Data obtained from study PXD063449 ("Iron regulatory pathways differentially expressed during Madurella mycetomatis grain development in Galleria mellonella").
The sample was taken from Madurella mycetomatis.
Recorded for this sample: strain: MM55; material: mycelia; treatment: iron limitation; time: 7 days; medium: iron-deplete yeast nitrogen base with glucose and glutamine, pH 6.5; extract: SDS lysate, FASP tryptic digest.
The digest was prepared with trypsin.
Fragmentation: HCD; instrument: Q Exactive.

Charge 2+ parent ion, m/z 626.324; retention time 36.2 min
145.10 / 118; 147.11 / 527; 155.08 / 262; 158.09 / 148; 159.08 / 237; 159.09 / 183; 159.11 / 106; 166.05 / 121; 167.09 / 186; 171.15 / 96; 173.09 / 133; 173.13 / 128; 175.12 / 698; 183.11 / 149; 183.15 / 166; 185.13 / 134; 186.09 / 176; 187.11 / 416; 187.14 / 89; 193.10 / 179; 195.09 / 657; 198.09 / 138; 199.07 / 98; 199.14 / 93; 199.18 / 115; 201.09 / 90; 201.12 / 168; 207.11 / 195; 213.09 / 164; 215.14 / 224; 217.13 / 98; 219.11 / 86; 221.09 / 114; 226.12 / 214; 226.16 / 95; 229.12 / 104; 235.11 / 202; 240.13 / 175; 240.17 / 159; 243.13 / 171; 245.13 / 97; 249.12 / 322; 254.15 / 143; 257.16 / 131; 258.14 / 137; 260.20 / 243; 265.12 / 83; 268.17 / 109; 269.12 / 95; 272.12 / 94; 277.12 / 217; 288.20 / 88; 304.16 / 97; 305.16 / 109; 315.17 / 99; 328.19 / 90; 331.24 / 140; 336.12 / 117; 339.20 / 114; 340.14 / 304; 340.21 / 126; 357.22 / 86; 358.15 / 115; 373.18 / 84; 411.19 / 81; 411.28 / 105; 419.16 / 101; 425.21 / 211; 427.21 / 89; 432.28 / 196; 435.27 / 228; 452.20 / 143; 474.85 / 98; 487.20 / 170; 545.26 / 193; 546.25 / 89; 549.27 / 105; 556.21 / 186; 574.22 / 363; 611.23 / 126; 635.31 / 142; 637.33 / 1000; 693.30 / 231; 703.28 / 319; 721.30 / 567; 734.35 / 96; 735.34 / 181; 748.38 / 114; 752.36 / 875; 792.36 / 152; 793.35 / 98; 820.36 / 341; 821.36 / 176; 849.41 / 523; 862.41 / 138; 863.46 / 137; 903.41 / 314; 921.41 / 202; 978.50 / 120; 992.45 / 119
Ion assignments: y1 +K = 147.11, y2 +L = 260.20, y3 +A = 331.24, y4 +T = 432.28, b2 +HG = 195.09, b3 +Y = 358.15, b4 +E = 487.20, b5 +S = 574.22, b6 +F = 721.30, b7 +V = 820.36, b8 +T = 921.41, b9 +A = 992.45, y10-NH3(2+) = 549.27, b3-H2O = 340.14, b5-H2O = 556.21, b6-H2O = 703.28, b8-H2O = 903.41, b8-H2O(2+) = 452.20, a2 = 167.09, a6 = 693.30, a7 = 792.36
Plausible peptides: {"HGYESFVTALK": 0.99}
Elemental formula: C58H86N14O17
Monoisotopic mass: 1250.6295 Da
Intensity explained: 29%
Protein match: Anthranilate synthase component 1 (MMYC01_203899, A0A175WBT2)
Protein's organism: Madurella mycetomatis
Neutral mass: 1250.633 Da
Order not fixed by the main ion series: H1-G2